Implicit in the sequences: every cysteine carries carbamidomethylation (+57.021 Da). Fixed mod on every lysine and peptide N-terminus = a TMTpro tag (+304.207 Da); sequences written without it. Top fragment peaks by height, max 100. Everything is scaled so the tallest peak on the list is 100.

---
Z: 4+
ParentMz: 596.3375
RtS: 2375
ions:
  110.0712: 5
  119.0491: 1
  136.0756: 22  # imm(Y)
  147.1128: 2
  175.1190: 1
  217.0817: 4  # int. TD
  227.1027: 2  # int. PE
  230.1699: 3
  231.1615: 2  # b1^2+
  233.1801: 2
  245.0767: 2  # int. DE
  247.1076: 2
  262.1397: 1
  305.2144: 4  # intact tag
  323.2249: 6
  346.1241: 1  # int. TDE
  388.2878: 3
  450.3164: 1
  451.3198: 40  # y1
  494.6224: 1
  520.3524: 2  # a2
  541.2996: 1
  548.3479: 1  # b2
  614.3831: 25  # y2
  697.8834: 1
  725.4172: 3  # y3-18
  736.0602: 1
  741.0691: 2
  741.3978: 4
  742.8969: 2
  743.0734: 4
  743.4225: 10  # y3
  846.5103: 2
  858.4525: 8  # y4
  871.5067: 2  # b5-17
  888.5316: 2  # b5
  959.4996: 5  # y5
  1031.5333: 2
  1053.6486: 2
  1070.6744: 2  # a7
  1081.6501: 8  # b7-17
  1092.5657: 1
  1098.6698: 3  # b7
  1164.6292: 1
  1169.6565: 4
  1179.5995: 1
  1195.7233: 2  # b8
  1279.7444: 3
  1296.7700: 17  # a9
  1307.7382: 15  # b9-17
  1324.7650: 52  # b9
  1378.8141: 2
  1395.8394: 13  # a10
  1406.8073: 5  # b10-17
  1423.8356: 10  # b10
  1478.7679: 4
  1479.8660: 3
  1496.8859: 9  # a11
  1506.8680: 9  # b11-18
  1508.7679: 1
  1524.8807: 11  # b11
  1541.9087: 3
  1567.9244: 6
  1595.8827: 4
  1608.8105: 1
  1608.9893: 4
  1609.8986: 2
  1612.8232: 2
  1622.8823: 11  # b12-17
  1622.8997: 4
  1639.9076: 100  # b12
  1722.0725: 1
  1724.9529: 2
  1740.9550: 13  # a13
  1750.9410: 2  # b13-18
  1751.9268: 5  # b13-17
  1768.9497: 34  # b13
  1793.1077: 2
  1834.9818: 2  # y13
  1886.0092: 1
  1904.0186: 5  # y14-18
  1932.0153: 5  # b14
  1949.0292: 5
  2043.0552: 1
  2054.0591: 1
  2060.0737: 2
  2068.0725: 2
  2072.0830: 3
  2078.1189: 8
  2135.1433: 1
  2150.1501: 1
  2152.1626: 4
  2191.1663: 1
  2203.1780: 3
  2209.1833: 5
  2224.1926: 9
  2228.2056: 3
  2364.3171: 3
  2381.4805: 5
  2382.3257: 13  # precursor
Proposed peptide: RSPSRPLPEVTDEYK
Estimated confidence: 0.99
Not ruled out: nothing close
Modifications: only the fixed ones
Precursor error: +0.4 ppm
Matched intensity: 75%
Cleavages seen: 11 of 14
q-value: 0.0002
Protein: Lupus La protein homolog (Ssb, P38656)
Protein's organism: Rattus norvegicus
Neutral mass: 2381.321 Da
Residues the ladder does not order: P3-R5, P6-L7

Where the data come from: Sample origin: Rattus norvegicus. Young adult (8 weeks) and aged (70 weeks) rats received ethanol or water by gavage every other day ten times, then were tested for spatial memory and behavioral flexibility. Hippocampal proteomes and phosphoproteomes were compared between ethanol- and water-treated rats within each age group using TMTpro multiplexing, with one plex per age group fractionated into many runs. Recorded for this sample: material: hippocampus; time: young adult (8 weeks old at start); tmt mix: ethanol gavage and water gavage rats; fraction: 24. Digestion protease: trypsin. Instrument = Q Exactive HF.